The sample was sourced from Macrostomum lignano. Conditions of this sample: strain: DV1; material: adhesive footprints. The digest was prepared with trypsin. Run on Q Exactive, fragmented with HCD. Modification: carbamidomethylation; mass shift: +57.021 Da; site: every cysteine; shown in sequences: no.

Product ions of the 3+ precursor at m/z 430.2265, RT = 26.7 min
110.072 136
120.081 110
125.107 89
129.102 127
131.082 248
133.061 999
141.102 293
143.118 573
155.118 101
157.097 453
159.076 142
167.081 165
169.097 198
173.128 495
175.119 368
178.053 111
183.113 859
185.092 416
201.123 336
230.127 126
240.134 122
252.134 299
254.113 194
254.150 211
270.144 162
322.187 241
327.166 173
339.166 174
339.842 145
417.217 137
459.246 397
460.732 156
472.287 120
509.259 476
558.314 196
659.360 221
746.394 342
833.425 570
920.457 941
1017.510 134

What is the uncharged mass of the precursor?
1287.658 Da [(m/z − 1.00728) × 3].

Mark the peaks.
110.07 -> imm(H), 120.08 -> imm(F), 131.08 -> internal SA-CO, 141.10 -> internal AP-CO, 157.10 -> internal PS-CO, 159.08 -> internal SA, 167.08 -> internal PS-H2O, 169.10 -> internal AP, 173.13 -> a2, 175.12 -> y1, 183.11 -> b2-H2O, 185.09 -> internal PS, 201.12 -> b2, 230.13 -> y3^2, 254.15 -> b3-H2O, 322.19 -> y2, 339.84 -> y9^3, 417.22 -> y7^2, 459.25 -> y3, 460.73 -> y8^2, 509.26 -> y9^2, 558.31 -> y4, 659.36 -> y5, 746.39 -> y6, 833.43 -> y7, 920.46 -> y8, 1017.51 -> y9

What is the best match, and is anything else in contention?
LSAPSSSTVHFR
Confidence: confident